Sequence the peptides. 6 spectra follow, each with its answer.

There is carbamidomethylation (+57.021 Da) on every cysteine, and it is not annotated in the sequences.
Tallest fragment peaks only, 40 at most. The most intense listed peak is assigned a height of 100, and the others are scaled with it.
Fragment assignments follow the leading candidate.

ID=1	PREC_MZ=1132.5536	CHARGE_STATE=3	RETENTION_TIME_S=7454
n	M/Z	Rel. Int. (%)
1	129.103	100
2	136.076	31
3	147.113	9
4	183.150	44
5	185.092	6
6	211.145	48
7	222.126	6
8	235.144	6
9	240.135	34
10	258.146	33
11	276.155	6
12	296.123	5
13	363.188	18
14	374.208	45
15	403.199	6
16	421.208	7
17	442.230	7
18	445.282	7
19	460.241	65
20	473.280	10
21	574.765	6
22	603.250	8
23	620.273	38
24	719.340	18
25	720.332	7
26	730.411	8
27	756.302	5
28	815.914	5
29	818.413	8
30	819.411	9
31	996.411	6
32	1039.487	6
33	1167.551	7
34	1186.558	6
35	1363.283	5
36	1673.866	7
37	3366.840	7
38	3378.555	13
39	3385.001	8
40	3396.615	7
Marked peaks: y1-H2O at 129.103, y4 at 460.241, internal PL at 211.145, internal PLY at 374.208, internal PL-CO at 183.150, y5 at 620.273, b2-H2O at 240.135, b2 at 258.146, Y immonium at 136.076, y3 at 363.188, y6 at 719.340, internal PLYV at 473.280, y1 at 147.113, y7 M+1 at 819.411, y7 at 818.413, y5-NH3 at 603.250, b6 at 730.411, y4-H2O at 442.230, internal PS at 185.092, y2 at 276.155
Matches:
1. KEPLYVGVDDDKANATVDGLEQGYVVCPSEK	highly likely, 90%

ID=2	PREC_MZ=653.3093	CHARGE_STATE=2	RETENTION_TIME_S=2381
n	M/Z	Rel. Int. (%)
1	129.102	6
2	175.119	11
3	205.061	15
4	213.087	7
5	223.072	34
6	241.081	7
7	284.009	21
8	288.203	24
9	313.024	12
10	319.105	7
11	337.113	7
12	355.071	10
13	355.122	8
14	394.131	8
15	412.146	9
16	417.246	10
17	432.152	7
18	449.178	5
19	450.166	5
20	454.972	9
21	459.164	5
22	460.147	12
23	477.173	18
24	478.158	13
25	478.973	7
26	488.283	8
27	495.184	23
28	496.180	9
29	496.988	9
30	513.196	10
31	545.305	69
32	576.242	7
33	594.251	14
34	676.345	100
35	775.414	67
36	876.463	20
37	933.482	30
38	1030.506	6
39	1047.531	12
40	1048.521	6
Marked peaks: y6 at 676.345, y5 at 545.305, y7 at 775.414, y9 at 933.482, y2 at 288.203, y8 at 876.463, y10 at 1047.531, y1 at 175.119, y3 at 417.246, b5-H2O at 513.196, b4-H2O at 412.146, b3-H2O at 355.122, y4 at 488.283, b2-H2O at 241.081, y10-NH3 at 1030.506
Matches:
1. [+42.0106]-ESNGTVMGAELR	almost certain, 99%

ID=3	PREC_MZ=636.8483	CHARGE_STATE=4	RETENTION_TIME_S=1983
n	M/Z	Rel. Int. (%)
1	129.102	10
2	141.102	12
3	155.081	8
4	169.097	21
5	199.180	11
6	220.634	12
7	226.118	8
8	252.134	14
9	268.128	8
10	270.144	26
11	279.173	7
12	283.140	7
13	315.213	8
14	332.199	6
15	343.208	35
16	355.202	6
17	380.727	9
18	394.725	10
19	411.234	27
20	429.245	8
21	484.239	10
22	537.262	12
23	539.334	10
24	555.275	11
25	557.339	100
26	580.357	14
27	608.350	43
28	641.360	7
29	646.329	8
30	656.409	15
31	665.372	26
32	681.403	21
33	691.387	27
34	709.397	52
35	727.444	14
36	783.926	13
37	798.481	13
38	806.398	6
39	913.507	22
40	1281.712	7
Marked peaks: y6 at 557.339, b7 at 709.397, b6 at 608.350, b3 at 343.208, b7-H2O at 691.387, internal PGAGK at 411.234, internal PAT at 270.144, y10 at 913.507, internal PA at 169.097, a7 at 681.403, y7 at 656.409, a6 at 580.357, y8 at 727.444, internal PAT-H2O at 252.134, y9 at 798.481, y17²⁺ at 783.926, internal PA-CO at 141.102, b4²⁺ at 220.634, internal PATPTS at 555.275, y1-H2O at 129.102, b8-H2O²⁺ at 394.725, internal PATVD at 484.239, internal PGA at 226.118, a3 at 315.213, internal PG at 155.081, y14 at 1281.712, internal PGAG at 283.140, y6²⁺ at 279.173, y14²⁺ at 641.360, b7²⁺ at 355.202
Matches:
1. RSVPPATPATPTSPATVDAAVPGAGKK	highly likely, 90%

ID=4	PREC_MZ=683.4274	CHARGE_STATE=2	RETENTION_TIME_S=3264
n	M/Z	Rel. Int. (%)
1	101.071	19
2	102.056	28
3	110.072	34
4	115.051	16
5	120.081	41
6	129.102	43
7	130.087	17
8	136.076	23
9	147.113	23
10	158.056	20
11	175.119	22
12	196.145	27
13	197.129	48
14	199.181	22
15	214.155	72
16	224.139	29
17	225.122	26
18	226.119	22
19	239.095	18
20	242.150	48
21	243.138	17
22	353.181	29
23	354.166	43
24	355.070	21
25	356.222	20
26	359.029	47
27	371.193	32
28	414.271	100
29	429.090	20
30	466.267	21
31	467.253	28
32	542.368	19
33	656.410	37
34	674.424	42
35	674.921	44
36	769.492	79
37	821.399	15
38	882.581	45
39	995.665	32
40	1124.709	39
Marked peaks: y4 at 414.271, y7 at 769.492, a2 at 214.155, b2 at 242.150, y8 at 882.581, parent-NH3²⁺ at 674.921, y1-H2O at 129.102, b3-NH3 at 354.166, parent-H2O²⁺ at 674.424, y10 at 1124.709, y6 at 656.410, b3 at 371.193, y9 at 995.665, b3-H2O at 353.181, b2-H2O at 224.139, b4-NH3 at 467.253, E immonium at 102.056, b2-NH3 at 225.122, y1 at 147.113, b4-H2O at 466.267, y5 at 542.368, a1 at 101.071, y1-NH3 at 130.087
Matches:
1. QLELILNKPGLK	almost certain, 99%

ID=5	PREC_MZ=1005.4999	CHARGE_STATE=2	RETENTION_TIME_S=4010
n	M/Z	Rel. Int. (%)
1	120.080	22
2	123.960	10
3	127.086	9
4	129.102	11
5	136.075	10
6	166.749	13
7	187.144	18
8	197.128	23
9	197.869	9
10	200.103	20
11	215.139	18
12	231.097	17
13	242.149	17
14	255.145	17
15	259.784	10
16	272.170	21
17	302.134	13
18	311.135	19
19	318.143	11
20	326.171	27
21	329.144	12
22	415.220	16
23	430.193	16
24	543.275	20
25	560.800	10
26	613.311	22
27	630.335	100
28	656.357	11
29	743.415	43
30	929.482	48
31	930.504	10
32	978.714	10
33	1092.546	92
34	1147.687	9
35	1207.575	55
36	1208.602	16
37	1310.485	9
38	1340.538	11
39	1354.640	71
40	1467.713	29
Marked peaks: y5 at 630.335, y9 at 1092.546, y11 at 1354.640, y10 at 1207.575, y8 at 929.482, y6 at 743.415, y12 at 1467.713, b3-H2O at 326.171, b2-H2O at 197.128, y5-NH3 at 613.311, F immonium at 120.080, y2 at 272.170, internal AQ at 200.103, b5 at 543.275, b2 at 215.139, a2 at 187.144, internal QI at 242.149, y2-NH3 at 255.145, internal TQ[+0.9840] at 231.097, internal TQ[+0.9840]AQ at 430.193, b4 at 415.220, internal TQ[+0.9840]A at 302.134, internal Q[+0.9840]AQ at 329.144, b6 at 656.357, Y immonium at 136.075
Matches:
1. LTQ[+0.9840]AQIFDYGEIPNFPR	almost certain, 99%

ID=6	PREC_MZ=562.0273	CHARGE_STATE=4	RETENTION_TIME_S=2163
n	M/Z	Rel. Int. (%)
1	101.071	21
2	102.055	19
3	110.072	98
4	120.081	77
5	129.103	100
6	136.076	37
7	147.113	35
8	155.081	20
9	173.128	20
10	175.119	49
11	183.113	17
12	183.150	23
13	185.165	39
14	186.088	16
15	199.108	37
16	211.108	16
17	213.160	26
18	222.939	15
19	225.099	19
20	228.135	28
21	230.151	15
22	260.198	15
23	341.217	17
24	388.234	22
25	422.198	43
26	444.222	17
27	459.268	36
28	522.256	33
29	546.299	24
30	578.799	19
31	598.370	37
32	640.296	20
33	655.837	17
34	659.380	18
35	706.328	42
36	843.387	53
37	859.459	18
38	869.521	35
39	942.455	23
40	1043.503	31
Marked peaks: H immonium at 110.072, F immonium at 120.081, y8 at 843.387, y1 at 175.119, y8²⁺ at 422.198, y7 at 706.328, y5 at 459.268, y10²⁺ at 522.256, y10 at 1043.503, internal AGV at 228.135, y6 at 546.299, y9 at 942.455, y4 at 388.234, Q immonium at 101.071, internal GP at 155.081, y11²⁺ at 578.799, E immonium at 102.055, y13²⁺ at 655.837, internal GQ at 186.088, b2 at 230.151
Matches:
1. TKEQFGQDGPITVHCSAGVGR with an M+1 precursor	highly likely, 90%

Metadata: The sample was sourced from Homo sapiens. The proteins underwent trypsin digestion. Method used for fragmentation: HCD.